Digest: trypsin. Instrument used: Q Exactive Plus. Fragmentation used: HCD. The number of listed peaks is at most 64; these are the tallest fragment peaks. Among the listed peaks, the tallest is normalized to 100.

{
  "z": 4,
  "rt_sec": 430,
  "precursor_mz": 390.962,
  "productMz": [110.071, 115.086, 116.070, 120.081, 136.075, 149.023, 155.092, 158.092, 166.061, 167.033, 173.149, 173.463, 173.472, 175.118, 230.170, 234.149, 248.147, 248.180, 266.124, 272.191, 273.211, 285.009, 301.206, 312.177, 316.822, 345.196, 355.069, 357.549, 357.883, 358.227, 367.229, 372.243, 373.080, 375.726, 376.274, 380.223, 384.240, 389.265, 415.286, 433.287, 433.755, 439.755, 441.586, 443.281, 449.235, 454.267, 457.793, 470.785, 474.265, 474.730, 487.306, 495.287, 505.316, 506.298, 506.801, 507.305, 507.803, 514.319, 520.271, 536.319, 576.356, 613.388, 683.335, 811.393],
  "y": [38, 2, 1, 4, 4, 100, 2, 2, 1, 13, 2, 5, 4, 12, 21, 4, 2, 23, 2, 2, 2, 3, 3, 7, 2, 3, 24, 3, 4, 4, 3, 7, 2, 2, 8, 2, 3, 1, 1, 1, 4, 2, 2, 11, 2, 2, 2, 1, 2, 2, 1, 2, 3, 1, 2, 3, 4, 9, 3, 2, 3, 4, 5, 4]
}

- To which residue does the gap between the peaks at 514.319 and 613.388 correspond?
  The gap amounts to 99.069; the matching residue is valine (V) at residue mass 99.068.

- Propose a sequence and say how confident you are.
  [+229.1629]-AAAAVHQYAHHR
Confidence in the match: 0.99

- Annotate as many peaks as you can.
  {"175.118": "y1", "312.177": "y2", "449.235": "y3", "520.271": "y4", "683.335": "y5", "811.393": "y6", "474.730": "y7(2+)", "316.822": "y7(3+)", "301.206": "b1", "372.243": "b2", "443.281": "b3", "514.319": "b4", "613.388": "b5", "375.726": "b6(2+)", "439.755": "b7(2+)", "158.092": "y1-NH3", "273.211": "a1", "415.286": "a3", "110.071": "imm(H)", "136.075": "imm(Y)", "230.170": "whole tag"}

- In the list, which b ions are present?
  b1, b2, b3, b4, b5, b6 and b7.

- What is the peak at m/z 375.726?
  The m/z 375.726 peak is b6(2+), meaning the first 6 residues (AAAAVH), charge 2+.

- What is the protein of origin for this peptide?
  PH domain-containing protein (CTHT_0009680, G0S0E0, Chaetomium thermophilum), residues 1079 to 1090.